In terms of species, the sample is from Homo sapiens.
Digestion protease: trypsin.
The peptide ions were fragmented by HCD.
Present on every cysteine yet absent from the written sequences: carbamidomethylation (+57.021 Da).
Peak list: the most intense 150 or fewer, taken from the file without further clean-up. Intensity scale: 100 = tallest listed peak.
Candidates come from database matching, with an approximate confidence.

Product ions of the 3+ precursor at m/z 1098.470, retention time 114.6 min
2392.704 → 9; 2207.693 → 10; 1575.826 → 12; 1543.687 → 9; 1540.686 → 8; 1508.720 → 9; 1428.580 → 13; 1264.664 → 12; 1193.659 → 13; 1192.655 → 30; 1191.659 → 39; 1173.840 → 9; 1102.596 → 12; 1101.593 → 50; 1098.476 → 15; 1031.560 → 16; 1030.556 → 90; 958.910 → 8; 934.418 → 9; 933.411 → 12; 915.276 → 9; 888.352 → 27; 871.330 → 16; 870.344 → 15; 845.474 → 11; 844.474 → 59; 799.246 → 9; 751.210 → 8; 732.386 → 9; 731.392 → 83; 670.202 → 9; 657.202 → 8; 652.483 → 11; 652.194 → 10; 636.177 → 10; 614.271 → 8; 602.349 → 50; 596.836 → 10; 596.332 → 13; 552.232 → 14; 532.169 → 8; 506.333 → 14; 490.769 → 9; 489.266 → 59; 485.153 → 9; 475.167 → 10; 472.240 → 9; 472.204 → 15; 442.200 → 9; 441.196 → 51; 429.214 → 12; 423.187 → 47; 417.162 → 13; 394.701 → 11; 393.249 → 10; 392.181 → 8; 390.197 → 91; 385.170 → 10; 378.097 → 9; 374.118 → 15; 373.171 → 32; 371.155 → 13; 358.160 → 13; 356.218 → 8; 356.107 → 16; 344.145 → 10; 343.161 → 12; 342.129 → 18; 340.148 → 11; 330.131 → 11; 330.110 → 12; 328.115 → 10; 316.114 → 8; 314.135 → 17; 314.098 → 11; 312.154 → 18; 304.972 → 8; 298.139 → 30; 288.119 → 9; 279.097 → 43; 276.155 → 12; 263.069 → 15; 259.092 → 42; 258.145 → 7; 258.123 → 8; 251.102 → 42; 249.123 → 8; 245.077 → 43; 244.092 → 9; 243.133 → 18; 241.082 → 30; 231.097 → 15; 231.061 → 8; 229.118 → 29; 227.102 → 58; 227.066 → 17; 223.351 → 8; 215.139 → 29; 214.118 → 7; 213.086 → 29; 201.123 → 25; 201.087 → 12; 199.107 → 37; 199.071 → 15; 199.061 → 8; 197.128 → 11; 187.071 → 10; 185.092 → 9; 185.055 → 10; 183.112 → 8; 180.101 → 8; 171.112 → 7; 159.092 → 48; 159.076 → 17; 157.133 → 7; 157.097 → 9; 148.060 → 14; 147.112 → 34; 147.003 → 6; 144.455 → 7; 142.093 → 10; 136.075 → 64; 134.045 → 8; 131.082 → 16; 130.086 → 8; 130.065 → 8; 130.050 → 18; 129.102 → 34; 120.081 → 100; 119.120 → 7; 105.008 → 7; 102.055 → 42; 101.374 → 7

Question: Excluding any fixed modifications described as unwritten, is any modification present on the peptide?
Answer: Yes, this peptide has oxidation on M13.

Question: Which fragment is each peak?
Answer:
y3+	390.197
y8+	1030.556
y6+	731.392
imm. Y	136.075
y4+	489.266
y7+	844.474
y5+	602.349
y9+	1101.593
imm. W	159.092
imm. E	102.055
y1+	147.112
y1-H2O+	129.102
y3-NH3+	373.171
b8+	888.352
b2+	159.076
a2+	131.082
internal DEE-H2O	356.107
b8-NH3+	871.330
y8+ isotope	1031.560
b8-H2O+	870.344
internal DEE	374.118
internal ELDN	472.204
internal ELD	358.160
b4+	417.162
internal LDN	343.161
y9+ isotope	1102.596
y2+	276.155
internal WLE	429.214
y10+	1264.664
y7+ isotope	845.474
internal ELD-H2O	340.148
internal AEE	330.131
y4-NH3+	472.240
y12+	1508.720
b3+	288.119
internal DM[+15.9949]D	378.097
internal VEY	392.181
y1-NH3+	130.086
internal LEI	356.218
y2-NH3++	130.065
y2-H2O+	258.145

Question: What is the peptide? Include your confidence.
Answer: SAEELDNEVEYDM[+15.9949]DEEDYAWLEIVNEK (high, 99%)

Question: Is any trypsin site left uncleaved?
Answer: None.